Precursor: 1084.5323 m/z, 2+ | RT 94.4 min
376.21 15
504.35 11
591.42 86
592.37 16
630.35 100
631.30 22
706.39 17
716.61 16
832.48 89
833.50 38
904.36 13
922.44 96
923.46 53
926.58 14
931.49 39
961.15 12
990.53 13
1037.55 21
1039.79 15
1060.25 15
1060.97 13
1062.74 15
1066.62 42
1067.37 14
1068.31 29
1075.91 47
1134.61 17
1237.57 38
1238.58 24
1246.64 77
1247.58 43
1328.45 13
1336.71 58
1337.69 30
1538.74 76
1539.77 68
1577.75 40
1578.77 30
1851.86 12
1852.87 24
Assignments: y1+ 376.21, y3+ 504.35, y4+ 591.42, y5+ 706.39, y7+ 922.44, y8+ 1037.55, y10+ 1237.57, y11+ 1336.71, y13+ 1538.74, y16+ 1851.86, y16++ 926.58, b4+ 630.35, b6+ 832.48, b7+ 931.49, b10+ 1246.64, b13+ 1577.75, a8+ 990.53, precursor-H2O++ 1075.91, y4+ isotope 592.37, b4+ isotope 631.30, b6+ isotope 833.50, y7+ isotope 923.46, y10+ isotope 1238.58, b10+ isotope 1247.58, y11+ isotope 1337.69, y13+ isotope 1539.77, b13+ isotope 1578.77
Candidate peptides:
- [+229.1629]-SPTDSDVSLDSEDSGAK[+229.1629] 99%
Calculated mass: 2167.0534 Da; Explained intensity: 83%; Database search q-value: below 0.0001; Source protein: Isoform 2 of Synaptopodin (SYNPO, Q8N3V7-2); Organism: Homo sapiens; Observed mass: 2167.050 Da; Order not fixed by the main ion series: P2-D4, S5-D6, S8-L9, S11-E12, G15-A16

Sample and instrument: The sample under study is from Homo sapiens. Protein digestion was performed with trypsin. Measured on Orbitrap Fusion (CID). Expect fragment mass errors of up to 0.5 m/z.